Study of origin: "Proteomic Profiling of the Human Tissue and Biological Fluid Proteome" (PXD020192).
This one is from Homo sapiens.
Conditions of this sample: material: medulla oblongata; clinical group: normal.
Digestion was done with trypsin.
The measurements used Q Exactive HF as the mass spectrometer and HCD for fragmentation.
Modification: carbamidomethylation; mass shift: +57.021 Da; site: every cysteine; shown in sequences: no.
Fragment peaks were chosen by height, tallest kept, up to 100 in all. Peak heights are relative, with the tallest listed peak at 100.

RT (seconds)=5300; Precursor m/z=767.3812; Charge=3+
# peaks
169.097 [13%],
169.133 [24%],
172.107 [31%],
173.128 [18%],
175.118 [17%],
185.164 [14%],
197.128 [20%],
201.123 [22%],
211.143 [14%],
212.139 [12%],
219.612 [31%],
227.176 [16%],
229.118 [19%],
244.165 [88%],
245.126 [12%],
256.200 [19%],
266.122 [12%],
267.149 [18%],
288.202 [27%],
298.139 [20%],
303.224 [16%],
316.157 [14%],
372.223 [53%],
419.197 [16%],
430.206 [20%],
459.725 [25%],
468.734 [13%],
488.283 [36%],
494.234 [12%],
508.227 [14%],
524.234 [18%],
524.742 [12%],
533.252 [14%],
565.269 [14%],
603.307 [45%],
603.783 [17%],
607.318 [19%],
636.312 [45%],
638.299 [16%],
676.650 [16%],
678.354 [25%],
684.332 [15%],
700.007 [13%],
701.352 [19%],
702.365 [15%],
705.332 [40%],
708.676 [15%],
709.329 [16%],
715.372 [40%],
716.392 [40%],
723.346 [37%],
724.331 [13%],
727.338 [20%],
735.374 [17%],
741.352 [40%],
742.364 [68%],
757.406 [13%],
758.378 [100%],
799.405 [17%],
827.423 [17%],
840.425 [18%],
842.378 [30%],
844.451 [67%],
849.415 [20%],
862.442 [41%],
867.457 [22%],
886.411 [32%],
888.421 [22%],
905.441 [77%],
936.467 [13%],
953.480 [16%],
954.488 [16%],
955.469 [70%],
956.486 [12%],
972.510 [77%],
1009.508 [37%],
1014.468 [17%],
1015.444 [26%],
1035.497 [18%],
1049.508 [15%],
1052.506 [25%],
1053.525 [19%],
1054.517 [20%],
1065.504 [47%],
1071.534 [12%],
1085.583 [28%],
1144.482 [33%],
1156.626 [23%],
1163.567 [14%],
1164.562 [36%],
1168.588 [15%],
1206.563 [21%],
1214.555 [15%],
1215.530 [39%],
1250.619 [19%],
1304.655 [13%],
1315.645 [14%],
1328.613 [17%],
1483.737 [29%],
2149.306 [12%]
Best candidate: HQADIASYQ(deam)EAIQQLDAELR (firm)
Chemical formula: C98H154N28O36; Theoretical neutral mass: 2299.1081 Da; Precursor mass error: +6.0 ppm; Matched intensity: 33%; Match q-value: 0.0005; Source protein: Neurofilament heavy polypeptide (NEFH, P12036); Position in protein: 353-372; Stretches of unproven order: H1-Q2, A3-I5, A17-E18
Peak annotations:
175.118: y1
288.202: y2
488.283: y4
603.307: y5
716.392: y6
844.451: y7
972.510: y8
1085.583: y9
1156.626: y10
266.122: b2
565.269: b5
636.312: b6
723.346: b7
886.411: b8
1015.444: b9
508.227: b9^2+
1144.482: b10
1215.530: b11
1328.613: b12
849.415: b15^2+
827.423: y7-NH3
954.488: y8-H2O
955.469: y8-NH3
1009.508: y18-NH3^2+
705.332: b7-H2O
1054.517: b19-H2O^2+